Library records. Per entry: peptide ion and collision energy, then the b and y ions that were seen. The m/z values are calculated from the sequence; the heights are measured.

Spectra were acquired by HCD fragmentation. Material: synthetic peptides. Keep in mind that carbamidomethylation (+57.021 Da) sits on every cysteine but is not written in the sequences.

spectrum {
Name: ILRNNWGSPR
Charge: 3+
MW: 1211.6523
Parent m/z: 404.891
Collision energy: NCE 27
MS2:
175.12   6 [y1]
227.18   2 [b2]
272.17   11 [y2]
301.66   1 [y5++]
306.18   1 [b5++]
359.20   14 [y3]
383.28   2 [b3]
399.22   26 [b6++]
416.23   100 [y4]
493.75   40 [y8++]
497.32   4 [b4]
550.29   90 [y9++]
602.30   7 [y5]
611.36   32 [b5]
830.39   1 [y7]
}

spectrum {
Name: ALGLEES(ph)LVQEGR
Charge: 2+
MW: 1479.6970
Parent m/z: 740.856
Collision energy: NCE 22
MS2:
175.12   32 [y1]
232.14   38 [y2]
242.15   47 [b3]
361.18   36 [y3]
484.28   54 [b5]
489.24   100 [y4]
588.31   29 [y5]
648.80   92 [y11++]
705.34   34 [y12++]
868.39   41 [y7]
992.47   39 [b9]
997.43   39 [y8]
1120.53   33 [b10]
1126.48   43 [y9]
1249.57   36 [b11]
}

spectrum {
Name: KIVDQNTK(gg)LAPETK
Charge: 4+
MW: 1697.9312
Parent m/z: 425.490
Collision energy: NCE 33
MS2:
147.11   17 [y1]
237.63   48 [y4++]
242.19   9 [b2]
248.16   52 [y2]
273.15   2 [y5++]
341.25   13 [b3]
377.20   12 [y3]
400.22   3 [b7++]
456.28   17 [b4]
474.26   100 [y4]
521.29   4 [b8++]
545.29   20 [y5]
584.34   8 [b5]
658.38   11 [y6]
698.38   7 [b6]
799.43   17 [b7]
}

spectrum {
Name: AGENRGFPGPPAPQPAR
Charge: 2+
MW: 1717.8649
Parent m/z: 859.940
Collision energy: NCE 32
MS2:
175.12   28 [y1]
343.21   13 [y3]
528.25   19 [b5]
568.32   14 [y5]
585.27   5 [b6]
731.39   100 [y14++]
732.34   28 [b7]
833.46   16 [y8]
886.42   12 [b9]
890.48   5 [y9]
987.54   77 [y10]
1134.61   4 [y11]
1151.56   20 [b12]
1191.63   31 [y12]
1376.67   20 [b14]
1544.76   11 [b16]
}

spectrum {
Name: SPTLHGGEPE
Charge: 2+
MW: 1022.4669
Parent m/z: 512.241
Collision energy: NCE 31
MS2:
148.06   2 [y1]
185.09   8 [b2]
245.11   100 [y2]
286.14   2 [b3]
390.19   3 [b8++]
438.71   8 [b9++]
468.72   7 [y9++]
536.28   6 [b5]
593.30   2 [b6]
625.26   2 [y6]
650.33   5 [b7]
738.34   2 [y7]
779.37   51 [b8]
839.39   6 [y8]
}

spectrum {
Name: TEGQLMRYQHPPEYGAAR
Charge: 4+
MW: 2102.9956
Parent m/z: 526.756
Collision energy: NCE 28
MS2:
175.12   1 [y1]
231.10   15 [b2]
374.21   3 [y4]
382.19   7 [y7++]
430.72   65 [y8++]
499.25   2 [y9++]
525.92   3 [y13+++]
537.28   4 [y5]
563.62   4 [y14+++]
606.30   4 [y15+++]
620.29   2 [b16+++]
622.80   1 [b10++]
625.31   100 [y16+++]
666.32   3 [y6]
668.32   29 [y17+++]
763.37   15 [y7]
788.38   2 [y13++]
844.92   2 [y14++]
860.43   11 [y8]
1107.53   2 [b9]
}

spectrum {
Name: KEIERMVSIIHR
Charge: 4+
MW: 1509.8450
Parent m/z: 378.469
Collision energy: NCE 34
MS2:
156.59   11 [y2++]
175.12   100 [y1]
209.13   3 [y5+++]
213.13   5 [y3++]
312.18   80 [y2]
328.69   4 [b5++]
371.23   1 [b3]
394.21   3 [b6++]
425.26   52 [y3]
443.74   5 [b7++]
446.25   1 [b11+++]
487.26   9 [b8++]
506.30   4 [y8++]
538.35   7 [y4]
570.82   11 [y9++]
625.38   13 [y5]
627.36   5 [y10++]
973.51   2 [b8]
}

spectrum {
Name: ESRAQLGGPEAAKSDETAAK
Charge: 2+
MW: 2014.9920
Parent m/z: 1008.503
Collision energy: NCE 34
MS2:
147.11   19 [y1]
217.08   2 [b2]
218.15   33 [y2]
289.19   38 [y3]
373.18   20 [b3]
390.23   54 [y4]
444.22   11 [b4]
513.25   12 [b10++]
519.28   43 [y5]
548.77   9 [b11++]
572.28   32 [b5]
584.29   4 [b12++]
634.30   22 [y6]
685.36   49 [b6]
691.85   12 [b14++]
721.34   49 [y7]
742.38   33 [b7]
749.37   35 [b15++]
799.41   39 [b8]
813.89   12 [b16++]
849.43   24 [y8]
864.41   12 [b17++]
896.46   7 [b9]
899.93   21 [b18++]
920.47   16 [y9]
935.45   37 [b19++]
943.98   32 [y19++]
991.51   22 [y10]
1025.50   77 [b10]
1096.54   53 [b11]
1167.58   100 [b12]
1217.60   9 [y12]
1274.62   6 [y13]
1295.67   45 [b13]
1331.64   16 [y14]
1382.70   7 [b14]
1444.73   6 [y15]
1497.73   35 [b15]
1626.77   12 [b16]
}